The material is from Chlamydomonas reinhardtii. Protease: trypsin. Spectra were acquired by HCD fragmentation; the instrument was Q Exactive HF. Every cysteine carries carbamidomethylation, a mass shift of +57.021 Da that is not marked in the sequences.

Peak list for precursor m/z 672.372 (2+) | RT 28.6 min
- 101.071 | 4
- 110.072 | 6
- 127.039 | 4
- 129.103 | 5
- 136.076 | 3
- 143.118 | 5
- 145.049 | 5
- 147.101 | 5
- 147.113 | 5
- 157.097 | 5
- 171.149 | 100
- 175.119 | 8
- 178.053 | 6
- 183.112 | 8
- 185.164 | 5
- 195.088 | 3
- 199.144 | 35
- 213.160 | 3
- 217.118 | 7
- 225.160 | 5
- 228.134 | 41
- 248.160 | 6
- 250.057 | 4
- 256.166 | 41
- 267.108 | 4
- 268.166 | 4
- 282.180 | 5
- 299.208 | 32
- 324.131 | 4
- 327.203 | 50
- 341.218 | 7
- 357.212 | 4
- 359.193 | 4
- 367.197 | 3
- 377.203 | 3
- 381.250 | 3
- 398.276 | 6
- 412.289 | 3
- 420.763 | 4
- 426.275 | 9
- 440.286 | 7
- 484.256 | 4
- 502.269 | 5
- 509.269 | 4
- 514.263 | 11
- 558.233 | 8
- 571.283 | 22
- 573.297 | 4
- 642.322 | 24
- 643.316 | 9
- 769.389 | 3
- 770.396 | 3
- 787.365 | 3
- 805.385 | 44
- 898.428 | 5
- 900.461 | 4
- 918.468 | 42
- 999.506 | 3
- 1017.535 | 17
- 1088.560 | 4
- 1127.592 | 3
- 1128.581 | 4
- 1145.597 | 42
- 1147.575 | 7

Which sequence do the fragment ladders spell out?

The 2+ precursor at m/z 672.372 corresponds to a neutral mass of 1342.729 Da.

The y ladder begins at 19.018 (water plus a proton) and is read from the C-terminus:
y1 147.113: +128.095 = K
y2 248.160: +101.047 = T
y3 377.203: +129.043 = E
y4 514.263: +137.060 = H
y5 571.283: +57.020 = G
y6 642.322: +71.039 = A
y7 805.385: +163.063 = Y
y8 918.468: +113.083 = L/I
y9 1017.535: +99.067 = V
y ion 1145.597: +128.062 = a gap, perhaps Q, or A + G
Step from the final y ion to the whole peptide (MH+): 198.14 = a gap consistent with V + V

b fragments, read from the N-terminus, starting with one proton (1.007):
b2 199.144: +198.137 = a gap consistent with V + V
b3 256.166: +57.022 = G
b4 327.203: +71.037 = A
b5 426.275: +99.072 = V

Sequence with mass gaps: <198.137>GAVLYAGHETK. L = Leu or Ile.

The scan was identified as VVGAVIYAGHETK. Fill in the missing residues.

198.137 = VV (calculated 198.137)
Whole peptide: calculated 1342.725 Da, measured 1342.729.

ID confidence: 0.99
Interpreted peaks: y1 (147.113) | y2 (248.160) | y3 (377.203) | y4 (514.263) | y5 (571.283) | y6 (642.322) | y7 (805.385) | y8 (918.468) | y9 (1017.535) | y9^2+ (509.269) | y11 (1145.597) | y11^2+ (573.297) | b2 (199.144) | b3 (256.166) | b4 (327.203) | b5 (426.275) | y1-H2O (129.103) | y3-H2O (359.193) | y8-H2O (900.461) | y11-H2O (1127.592) | a2 (171.149) | a4 (299.208) | a5 (398.276) | internal VG (157.097) | internal VI-CO (185.164) | internal GH (195.088) | internal VI (213.160) | internal VGA (228.134) | internal HE (267.108) | internal GHE (324.131) | internal GAVI (341.218) | imm H (110.072) | imm Y (136.076)